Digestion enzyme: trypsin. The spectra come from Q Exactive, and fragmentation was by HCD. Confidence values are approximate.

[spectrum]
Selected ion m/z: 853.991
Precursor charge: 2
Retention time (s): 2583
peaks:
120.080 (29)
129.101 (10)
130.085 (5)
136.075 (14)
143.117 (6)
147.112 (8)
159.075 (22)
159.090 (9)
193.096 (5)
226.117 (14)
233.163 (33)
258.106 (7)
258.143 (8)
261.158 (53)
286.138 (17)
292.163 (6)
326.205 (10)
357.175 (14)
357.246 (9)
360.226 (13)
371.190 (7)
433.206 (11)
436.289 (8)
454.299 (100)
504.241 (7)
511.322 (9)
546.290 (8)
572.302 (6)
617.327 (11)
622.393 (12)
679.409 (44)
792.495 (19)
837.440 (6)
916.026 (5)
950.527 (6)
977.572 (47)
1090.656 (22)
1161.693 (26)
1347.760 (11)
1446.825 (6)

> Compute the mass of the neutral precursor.
1705.967 Da, which is the difference m/z − 1.00728 multiplied by 2.

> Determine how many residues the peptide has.
16 amino acid residues.

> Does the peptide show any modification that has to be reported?
Yes - carbamidomethylation on E4.

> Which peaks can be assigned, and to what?
y1 147.112 | y3 357.246 | y4 454.299 | y6 622.393 | y7 679.409 | y8 792.495 | y10 977.572 | y11 1090.656 | y12 1161.693 | y13 1347.760 | y14 1446.825 | b2 261.158 | b3 360.226 | b4 546.290 | b5 617.327 | y1-18 129.101 | y1-17 130.085 | y4-18 436.289 | a2 233.163 | GPA internal 226.117 | E[Carbamidomethyl]A internal 258.106 | VE[Carbamidomethyl]-28 internal 258.143 | VE[Carbamidomethyl] internal 286.138 | VE[Carbamidomethyl]A internal 357.175 | E[Carbamidomethyl]AL internal 371.190 | FVE[Carbamidomethyl] internal 433.206 | FVE[Carbamidomethyl]A internal 504.241 | F immonium 120.080

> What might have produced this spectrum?
LFVE[Carbamidomethyl]ALGQIGPAPPLK, probability 0.90

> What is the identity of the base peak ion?
The signal at m/z 454.299 corresponds to y4, namely the last 4 residues (PPLK), charge 1+.

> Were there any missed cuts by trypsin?
No, none.

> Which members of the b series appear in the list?
b2, b3, b4 and b5.